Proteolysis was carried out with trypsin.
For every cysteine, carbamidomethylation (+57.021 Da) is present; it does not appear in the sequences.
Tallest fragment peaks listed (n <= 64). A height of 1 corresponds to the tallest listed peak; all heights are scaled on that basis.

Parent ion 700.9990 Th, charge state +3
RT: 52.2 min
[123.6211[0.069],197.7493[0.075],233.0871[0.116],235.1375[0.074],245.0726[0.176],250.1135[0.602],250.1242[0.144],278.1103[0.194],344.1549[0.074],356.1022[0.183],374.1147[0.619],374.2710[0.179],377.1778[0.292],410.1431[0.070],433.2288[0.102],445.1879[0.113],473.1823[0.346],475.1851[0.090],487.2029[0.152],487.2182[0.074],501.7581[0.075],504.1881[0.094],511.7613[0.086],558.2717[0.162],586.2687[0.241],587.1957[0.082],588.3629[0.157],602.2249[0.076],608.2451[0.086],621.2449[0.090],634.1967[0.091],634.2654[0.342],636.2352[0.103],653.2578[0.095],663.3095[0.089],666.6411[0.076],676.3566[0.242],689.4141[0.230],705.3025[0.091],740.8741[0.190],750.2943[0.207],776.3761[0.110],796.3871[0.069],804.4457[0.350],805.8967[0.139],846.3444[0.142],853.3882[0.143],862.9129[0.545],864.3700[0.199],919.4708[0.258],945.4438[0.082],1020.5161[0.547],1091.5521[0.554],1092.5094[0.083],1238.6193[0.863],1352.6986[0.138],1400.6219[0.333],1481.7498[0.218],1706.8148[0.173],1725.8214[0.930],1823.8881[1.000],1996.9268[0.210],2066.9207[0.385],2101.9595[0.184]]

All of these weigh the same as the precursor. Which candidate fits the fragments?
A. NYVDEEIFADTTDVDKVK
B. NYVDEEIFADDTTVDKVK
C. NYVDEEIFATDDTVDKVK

Option: C; peptide: NYVDEEIFATDDTVDKVK. Match counts for b and y ions: 14 for A, 14 for B and 16 for C.

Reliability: confident
Peaks accounted for: {"a2": 250.1135, "b2": 278.1103, "internal DEE": 374.1147, "y3": 374.2710, "b3": 377.1778, "internal VDEE": 473.1823, "b4-NH3": 475.1851, "internal DEEI": 487.2029, "y9-H2O²⁺": 501.7581, "y5": 588.3629, "b5": 621.2449, "y12²⁺": 676.3566, "y6": 689.4141, "y13²⁺": 740.8741, "b6": 750.2943, "y14-H2O²⁺": 796.3871, "y7": 804.4457, "b7-NH3": 846.3444, "y15²⁺": 862.9129, "y8": 919.4708, "y9": 1020.5161, "y10": 1091.5521, "y11": 1238.6193, "y15-H2O": 1706.8148, "y16": 1823.8881}